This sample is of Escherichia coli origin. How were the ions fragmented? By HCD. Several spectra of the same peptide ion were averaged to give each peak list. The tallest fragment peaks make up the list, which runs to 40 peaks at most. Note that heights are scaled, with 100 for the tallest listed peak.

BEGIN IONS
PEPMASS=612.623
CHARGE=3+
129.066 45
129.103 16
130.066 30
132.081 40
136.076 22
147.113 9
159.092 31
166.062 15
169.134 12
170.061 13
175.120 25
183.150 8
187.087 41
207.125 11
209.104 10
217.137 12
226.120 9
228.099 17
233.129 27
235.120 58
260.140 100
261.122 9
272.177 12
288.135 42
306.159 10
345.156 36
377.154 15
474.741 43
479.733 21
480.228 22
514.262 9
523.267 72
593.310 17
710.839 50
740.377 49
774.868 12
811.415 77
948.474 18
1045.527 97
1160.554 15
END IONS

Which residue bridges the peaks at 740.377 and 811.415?
The residue mass of alanine (A) is 71.037, which matches the gap of 71.038.

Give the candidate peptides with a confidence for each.
  TWGAPYDPHAFLSSMR (prob. 0.99)

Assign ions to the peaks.
* 129.066 = GA internal
* 136.076 = Imm-Y
* 159.092 = Imm-W
* 175.120 = y1
* 207.125 = PH-CO internal
* 209.104 = HA internal
* 226.120 = GAP internal
* 233.129 = PY-CO internal
* 235.120 = PH internal
* 260.140 = a2
* 261.122 = PY internal
* 288.135 = b2
* 306.159 = y2
* 345.156 = b3
* 474.741 = y8^2
* 480.228 = y4
* 514.262 = y9-H2O^2
* 523.267 = y9^2
* 593.310 = y5
* 710.839 = y12^2
* 740.377 = y6
* 774.868 = y14^2
* 811.415 = y7
* 948.474 = y8
* 1045.527 = y9
* 1160.554 = y10

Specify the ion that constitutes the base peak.
At m/z 260.140 the ion is a2, which denotes the first 2 residues (TW), charge 1+, minus CO.

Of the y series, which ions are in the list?
y1, y2, y4, y5, y6, y7, y8, y9, y10, y12 and y14.